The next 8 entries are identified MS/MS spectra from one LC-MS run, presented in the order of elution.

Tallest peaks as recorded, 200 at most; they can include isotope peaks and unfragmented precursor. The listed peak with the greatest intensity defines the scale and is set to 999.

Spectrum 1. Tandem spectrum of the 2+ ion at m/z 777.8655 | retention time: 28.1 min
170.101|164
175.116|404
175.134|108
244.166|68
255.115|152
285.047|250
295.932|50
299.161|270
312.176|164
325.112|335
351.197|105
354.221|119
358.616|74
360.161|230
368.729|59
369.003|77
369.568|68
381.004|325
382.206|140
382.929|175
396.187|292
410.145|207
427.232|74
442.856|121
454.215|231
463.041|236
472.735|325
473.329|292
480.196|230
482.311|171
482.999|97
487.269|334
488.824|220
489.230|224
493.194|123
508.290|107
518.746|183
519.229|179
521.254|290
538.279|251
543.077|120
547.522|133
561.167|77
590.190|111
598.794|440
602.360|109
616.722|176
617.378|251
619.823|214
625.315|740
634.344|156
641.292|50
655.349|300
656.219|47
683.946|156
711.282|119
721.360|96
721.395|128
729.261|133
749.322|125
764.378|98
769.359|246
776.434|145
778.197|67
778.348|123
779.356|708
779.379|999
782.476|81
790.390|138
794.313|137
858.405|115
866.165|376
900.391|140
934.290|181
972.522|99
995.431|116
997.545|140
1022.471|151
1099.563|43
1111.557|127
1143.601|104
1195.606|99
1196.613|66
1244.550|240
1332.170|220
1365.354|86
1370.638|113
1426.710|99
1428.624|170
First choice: QGSSPGPMSAPAPGSAR, 90%
Measured neutral mass: 1553.716 Da
Assignments: 175.116 is y1; 487.269 is y5; 655.349 is y7; 472.735 is y10(2+); 521.254 is y11(2+); 1195.606 is y13; 900.391 is b10; 769.359 is p-17(2+); 1196.613 is y13 M+1

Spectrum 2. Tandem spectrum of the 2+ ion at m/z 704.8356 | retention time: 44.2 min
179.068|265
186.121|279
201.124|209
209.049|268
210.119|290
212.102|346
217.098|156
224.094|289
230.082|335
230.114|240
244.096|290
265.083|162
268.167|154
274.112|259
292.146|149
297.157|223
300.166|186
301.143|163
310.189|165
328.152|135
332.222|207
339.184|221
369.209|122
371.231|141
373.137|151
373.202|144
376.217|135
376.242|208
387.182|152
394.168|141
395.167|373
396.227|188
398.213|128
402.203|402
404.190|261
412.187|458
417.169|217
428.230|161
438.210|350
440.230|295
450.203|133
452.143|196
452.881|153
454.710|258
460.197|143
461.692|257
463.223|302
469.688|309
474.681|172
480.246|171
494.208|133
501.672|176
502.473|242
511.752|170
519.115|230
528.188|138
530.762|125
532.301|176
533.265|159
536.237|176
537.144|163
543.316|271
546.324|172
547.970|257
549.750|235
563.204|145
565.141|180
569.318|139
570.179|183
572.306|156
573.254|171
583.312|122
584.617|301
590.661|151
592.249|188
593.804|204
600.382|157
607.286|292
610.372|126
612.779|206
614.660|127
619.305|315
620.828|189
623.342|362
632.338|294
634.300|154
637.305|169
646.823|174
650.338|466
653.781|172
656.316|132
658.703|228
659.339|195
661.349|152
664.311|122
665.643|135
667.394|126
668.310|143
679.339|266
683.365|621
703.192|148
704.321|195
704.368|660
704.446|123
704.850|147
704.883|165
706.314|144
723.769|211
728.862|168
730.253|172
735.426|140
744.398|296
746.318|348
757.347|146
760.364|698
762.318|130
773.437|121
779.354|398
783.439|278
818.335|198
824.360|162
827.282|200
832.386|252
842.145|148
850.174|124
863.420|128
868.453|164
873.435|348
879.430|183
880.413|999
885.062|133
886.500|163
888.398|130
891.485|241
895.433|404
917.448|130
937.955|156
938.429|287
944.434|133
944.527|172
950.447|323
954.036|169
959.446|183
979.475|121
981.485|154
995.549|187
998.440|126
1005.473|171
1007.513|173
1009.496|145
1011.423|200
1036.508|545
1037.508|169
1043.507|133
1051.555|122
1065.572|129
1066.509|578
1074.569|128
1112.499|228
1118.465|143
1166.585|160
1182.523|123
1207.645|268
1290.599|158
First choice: ENVSVTEDNFVR, 90%
Measured neutral mass: 1407.657 Da
Assignments: 650.338 is y5; 779.354 is y6; 880.413 is y7; 979.475 is y8; 1066.509 is y9; 244.096 is b2; 412.187 is b4-18; 1118.465 is b10-17

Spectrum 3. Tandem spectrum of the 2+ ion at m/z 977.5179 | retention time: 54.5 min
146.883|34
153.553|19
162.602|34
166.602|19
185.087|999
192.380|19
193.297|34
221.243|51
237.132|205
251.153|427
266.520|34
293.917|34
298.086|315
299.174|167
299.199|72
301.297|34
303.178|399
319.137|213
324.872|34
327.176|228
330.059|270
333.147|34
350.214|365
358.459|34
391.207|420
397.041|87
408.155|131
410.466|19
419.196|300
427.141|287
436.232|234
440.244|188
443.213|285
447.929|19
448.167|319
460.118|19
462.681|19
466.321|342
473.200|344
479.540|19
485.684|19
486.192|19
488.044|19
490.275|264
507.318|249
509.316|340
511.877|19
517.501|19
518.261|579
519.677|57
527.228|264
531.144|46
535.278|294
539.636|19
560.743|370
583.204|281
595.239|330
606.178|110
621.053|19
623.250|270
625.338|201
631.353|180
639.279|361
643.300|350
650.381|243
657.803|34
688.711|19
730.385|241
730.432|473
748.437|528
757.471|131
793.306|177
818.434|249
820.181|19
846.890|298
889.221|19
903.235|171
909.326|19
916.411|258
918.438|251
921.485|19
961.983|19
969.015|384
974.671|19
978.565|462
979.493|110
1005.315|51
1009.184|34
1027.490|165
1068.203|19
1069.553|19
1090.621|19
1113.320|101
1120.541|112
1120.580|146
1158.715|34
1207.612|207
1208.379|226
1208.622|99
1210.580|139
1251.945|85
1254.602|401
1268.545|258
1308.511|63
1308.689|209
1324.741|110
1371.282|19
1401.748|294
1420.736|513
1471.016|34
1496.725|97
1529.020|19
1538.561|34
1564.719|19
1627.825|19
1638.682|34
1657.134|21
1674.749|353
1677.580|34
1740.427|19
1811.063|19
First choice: QGIHVLVSTSNVSSLEGAR, 90%
Measured neutral mass: 1953.021 Da
Assignments: 303.178 is y3; 818.434 is y8; 1120.541 is y11; 1207.612 is y12; 299.174 is b3; 436.232 is b4; 1401.748 is y14-18; 419.196 is b4-17; 631.353 is b6-17; 730.432 is b7-17; 969.015 is p-17(2+); 1208.622 is y12 M+1

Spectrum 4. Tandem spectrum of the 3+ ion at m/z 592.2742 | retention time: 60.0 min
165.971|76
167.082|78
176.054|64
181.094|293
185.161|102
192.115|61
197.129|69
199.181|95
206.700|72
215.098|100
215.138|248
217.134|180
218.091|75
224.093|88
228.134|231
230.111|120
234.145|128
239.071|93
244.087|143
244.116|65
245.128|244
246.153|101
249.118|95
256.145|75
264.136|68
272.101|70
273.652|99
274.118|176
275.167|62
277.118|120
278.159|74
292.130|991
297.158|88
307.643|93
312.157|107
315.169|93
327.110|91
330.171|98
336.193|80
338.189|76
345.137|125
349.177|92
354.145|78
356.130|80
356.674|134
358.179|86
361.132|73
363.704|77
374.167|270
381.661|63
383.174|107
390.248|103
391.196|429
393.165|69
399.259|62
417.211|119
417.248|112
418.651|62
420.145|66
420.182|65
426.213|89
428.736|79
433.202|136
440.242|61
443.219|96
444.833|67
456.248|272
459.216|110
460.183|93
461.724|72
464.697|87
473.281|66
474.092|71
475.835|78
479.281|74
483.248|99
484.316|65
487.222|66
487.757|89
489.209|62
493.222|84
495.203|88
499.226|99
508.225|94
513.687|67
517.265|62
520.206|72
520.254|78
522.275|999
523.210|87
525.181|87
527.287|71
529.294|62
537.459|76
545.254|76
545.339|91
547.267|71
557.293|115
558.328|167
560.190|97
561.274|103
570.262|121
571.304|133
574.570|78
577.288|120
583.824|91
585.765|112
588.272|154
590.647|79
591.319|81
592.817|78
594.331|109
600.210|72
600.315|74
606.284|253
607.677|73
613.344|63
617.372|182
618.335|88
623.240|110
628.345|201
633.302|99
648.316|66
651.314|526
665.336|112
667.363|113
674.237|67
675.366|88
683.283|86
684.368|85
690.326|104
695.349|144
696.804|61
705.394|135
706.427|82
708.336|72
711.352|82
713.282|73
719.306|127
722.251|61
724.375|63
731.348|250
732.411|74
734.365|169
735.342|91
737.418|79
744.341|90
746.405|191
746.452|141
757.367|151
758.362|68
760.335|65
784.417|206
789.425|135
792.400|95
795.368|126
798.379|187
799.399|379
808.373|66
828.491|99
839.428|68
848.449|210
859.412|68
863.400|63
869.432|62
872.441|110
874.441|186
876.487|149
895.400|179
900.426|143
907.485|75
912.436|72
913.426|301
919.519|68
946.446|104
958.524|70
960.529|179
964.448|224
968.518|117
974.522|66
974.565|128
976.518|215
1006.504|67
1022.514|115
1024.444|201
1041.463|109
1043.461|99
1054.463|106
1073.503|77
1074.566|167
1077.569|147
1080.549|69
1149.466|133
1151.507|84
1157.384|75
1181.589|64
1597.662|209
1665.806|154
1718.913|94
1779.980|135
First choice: YQVQSQENFEPFMK, 99%
Measured neutral mass: 1773.801 Da
Assignments: 522.275 is y4; 651.314 is y5; 798.379 is y6; 912.436 is y7; 1041.463 is y8; 292.130 is b2; 391.196 is b3; 606.284 is b5; 863.400 is b7; 633.302 is y5-18; 895.400 is y7-17; 1024.444 is y8-17; 1151.507 is y9-18; 274.118 is b2-18; 374.167 is b3-17; 588.272 is b5-18; 264.136 is a2; 345.137 is SQE internal

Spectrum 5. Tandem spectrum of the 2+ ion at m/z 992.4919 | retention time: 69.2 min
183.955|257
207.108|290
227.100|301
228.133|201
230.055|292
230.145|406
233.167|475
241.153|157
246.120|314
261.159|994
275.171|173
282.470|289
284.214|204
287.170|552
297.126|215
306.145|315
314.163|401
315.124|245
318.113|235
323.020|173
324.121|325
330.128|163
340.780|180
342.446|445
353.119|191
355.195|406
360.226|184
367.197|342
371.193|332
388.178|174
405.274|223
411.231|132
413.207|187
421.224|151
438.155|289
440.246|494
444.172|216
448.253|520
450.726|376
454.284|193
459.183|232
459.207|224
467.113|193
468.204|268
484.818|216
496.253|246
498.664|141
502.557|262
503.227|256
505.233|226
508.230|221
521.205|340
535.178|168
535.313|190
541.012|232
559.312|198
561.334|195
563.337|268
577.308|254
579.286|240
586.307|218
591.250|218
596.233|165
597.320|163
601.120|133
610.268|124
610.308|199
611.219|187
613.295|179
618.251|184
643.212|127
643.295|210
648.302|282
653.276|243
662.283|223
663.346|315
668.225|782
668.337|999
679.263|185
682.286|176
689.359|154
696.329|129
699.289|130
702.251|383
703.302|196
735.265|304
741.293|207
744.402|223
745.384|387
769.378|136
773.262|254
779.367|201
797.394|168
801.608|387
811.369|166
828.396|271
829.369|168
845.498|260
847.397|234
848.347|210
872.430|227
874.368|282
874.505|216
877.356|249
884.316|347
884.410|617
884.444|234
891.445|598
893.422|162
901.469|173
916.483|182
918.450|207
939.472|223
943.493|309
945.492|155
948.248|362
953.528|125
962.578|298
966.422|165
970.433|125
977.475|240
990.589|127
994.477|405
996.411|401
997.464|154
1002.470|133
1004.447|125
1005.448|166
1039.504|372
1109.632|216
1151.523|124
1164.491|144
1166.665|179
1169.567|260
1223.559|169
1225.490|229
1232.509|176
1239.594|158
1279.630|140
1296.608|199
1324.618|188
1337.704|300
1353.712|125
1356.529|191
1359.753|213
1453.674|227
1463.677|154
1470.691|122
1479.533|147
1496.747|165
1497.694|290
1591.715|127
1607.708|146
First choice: FLVQAEGVQQSEATAMFK, 90%
Measured neutral mass: 1982.969 Da
Assignments: 496.253 is y4; 668.337 is y6; 884.410 is y8; 1239.594 is y11; 1296.608 is y12; 261.159 is b2; 360.226 is b3; 559.312 is b5; 745.384 is b7; 579.286 is y5-18; 779.367 is y7-18; 1607.708 is y15-17; 1169.567 is b11-18; 1470.691 is b14-18; 233.167 is a2

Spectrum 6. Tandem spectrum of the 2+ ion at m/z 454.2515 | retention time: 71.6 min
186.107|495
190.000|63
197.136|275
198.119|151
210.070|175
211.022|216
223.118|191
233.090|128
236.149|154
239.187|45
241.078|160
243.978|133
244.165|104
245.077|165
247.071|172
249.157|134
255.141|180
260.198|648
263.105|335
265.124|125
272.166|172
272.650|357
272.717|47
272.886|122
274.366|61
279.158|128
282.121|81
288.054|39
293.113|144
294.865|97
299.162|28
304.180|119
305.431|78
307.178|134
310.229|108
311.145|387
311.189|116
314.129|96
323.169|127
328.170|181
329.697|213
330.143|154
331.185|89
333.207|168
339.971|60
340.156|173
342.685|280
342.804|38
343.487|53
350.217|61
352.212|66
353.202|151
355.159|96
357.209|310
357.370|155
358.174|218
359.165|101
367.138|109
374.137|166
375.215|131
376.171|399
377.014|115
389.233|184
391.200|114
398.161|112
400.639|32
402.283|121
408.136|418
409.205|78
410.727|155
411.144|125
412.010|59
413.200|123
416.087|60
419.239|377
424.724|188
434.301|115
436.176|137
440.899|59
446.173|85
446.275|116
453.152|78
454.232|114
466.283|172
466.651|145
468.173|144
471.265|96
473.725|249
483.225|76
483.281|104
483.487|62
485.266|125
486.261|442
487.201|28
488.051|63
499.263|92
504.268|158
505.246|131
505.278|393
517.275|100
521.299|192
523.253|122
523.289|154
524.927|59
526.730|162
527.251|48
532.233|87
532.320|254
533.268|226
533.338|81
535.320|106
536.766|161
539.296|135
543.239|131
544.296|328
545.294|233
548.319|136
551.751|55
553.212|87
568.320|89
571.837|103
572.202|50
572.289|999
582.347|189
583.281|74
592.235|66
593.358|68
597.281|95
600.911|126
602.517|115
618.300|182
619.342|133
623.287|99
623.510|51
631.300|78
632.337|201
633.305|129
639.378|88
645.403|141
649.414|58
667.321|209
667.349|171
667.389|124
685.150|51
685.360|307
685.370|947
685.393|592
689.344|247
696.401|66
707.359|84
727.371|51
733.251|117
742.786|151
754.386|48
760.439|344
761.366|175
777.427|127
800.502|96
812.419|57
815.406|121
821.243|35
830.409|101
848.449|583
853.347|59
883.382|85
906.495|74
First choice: FDLLFPR, 90%
Measured neutral mass: 906.488 Da
Assignments: 272.166 is y2; 419.239 is y3; 532.320 is y4; 645.403 is y5; 760.439 is y6; 263.105 is b2; 255.141 is y2-17; 358.174 is b3-18; 471.265 is b4-18

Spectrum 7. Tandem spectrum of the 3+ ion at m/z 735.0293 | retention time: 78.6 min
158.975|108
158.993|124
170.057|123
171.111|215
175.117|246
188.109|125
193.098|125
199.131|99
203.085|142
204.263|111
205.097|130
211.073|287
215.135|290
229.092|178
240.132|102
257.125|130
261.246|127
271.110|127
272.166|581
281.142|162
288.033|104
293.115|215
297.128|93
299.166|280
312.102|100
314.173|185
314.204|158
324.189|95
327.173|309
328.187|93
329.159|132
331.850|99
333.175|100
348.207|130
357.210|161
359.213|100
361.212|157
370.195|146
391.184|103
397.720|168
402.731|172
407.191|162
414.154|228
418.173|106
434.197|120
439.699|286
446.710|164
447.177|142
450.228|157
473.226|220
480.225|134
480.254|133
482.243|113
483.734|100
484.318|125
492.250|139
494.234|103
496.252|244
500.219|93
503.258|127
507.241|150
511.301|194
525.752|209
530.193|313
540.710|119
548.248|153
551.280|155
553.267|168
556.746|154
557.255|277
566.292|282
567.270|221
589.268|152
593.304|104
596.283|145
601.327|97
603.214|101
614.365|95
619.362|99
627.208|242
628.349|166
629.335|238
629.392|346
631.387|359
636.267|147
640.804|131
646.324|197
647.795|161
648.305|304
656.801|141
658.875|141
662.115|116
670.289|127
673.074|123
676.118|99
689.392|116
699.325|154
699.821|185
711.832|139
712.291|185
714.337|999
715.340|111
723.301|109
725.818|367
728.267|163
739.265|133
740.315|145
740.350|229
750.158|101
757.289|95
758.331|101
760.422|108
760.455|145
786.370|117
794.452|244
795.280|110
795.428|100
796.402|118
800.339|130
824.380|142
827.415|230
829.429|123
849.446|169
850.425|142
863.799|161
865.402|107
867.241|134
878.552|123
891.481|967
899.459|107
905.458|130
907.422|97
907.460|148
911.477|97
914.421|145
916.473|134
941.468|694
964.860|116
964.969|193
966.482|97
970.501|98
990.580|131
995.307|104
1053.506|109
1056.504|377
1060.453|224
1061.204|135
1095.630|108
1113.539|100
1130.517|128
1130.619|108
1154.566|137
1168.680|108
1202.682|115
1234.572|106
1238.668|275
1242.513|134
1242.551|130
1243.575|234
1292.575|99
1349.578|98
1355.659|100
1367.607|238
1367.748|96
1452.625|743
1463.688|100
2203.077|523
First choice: (-17.03)-QSGVKEEHSFTVMEFVLPR, 90%
Measured neutral mass: 2202.066 Da
Assignments: 175.117 is y1; 272.166 is y2; 484.318 is y4; 631.387 is y5; 760.422 is y6; 891.481 is y7; 1238.668 is y10; 796.402 is y13(2+); 439.699 is b8(2+); 556.746 is b10(2+); 656.801 is b12(2+); 614.365 is y5-17; 916.473 is y15-17(2+); 548.248 is b10-17(2+); 647.795 is b12-18(2+); 648.305 is b12-17(2+); 2203.077 is p

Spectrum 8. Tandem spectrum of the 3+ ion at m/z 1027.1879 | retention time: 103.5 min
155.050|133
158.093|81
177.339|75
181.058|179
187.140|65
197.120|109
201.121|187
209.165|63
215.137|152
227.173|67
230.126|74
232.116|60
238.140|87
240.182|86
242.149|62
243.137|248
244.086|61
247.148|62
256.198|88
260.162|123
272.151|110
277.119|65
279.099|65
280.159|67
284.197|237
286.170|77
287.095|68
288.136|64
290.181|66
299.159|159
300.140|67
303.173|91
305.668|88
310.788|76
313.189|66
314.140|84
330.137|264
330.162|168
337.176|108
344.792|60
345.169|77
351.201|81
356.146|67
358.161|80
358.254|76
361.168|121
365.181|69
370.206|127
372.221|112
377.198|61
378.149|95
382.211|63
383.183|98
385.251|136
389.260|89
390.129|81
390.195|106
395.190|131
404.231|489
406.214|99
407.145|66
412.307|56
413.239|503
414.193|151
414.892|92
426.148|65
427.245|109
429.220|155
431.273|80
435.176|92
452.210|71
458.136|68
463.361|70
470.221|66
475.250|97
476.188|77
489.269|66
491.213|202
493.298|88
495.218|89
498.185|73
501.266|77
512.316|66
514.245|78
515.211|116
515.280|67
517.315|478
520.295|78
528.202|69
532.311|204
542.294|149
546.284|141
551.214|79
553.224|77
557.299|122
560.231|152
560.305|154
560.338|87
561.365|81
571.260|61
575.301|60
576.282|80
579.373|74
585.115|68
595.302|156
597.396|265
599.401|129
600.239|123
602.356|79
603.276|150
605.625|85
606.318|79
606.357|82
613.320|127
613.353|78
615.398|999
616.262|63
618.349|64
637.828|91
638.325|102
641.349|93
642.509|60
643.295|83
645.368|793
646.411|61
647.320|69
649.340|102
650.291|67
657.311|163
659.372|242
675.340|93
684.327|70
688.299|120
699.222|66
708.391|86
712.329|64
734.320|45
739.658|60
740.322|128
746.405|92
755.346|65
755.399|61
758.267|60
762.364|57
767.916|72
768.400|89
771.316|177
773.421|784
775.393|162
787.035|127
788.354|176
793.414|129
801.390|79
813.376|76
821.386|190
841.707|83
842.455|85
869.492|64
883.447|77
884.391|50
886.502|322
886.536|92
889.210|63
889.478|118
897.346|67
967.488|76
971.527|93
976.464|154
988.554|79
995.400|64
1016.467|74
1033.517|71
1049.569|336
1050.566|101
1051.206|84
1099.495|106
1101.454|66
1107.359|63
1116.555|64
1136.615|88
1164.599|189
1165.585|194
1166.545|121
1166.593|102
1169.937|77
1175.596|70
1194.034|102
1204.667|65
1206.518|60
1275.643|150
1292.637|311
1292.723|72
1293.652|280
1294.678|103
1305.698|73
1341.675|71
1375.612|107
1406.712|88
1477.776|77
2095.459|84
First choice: GLLEFVDITATNNTNAIQDYLQQLTGAR, 90%
Measured neutral mass: 3078.542 Da
Assignments: 303.173 is y3; 404.231 is y4; 517.315 is y5; 645.368 is y6; 773.421 is y7; 886.502 is y8; 1049.569 is y9; 1164.599 is y10; 1292.637 is y11; 284.197 is b3; 413.239 is b4; 560.305 is b5; 659.372 is b6; 158.093 is y1-17; 755.399 is y7-18; 869.492 is y8-17; 1275.643 is y11-17; 637.828 is y11-18(2+); 638.325 is y11-17(2+); 542.294 is b5-18; 256.198 is a3; 532.311 is a5; 330.137 is TNN internal; 330.162 is DIT internal; 370.206 is LQQ internal; 475.250 is FVDI internal; 489.269 is LEFV internal; 491.213 is EFVD internal; 1050.566 is y9 M+1; 1293.652 is y11 M+1

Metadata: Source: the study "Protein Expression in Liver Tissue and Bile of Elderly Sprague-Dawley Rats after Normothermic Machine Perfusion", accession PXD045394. Derived from Rattus norvegicus. The study asks how donor age affects liver graft quality during normothermic ex vivo machine perfusion. Livers from 3- and 12-month-old rats were either perfused for 6 hours at 37 °C or kept in static cold storage as reference (6 per group). Liver tissue and bile after perfusion were analysed by label-free proteomics. Sample details: strain: Sprague-Dawley; material: liver tissue. Peptides were generated by digestion with trypsin. Measurements were performed with impact II as the instrument.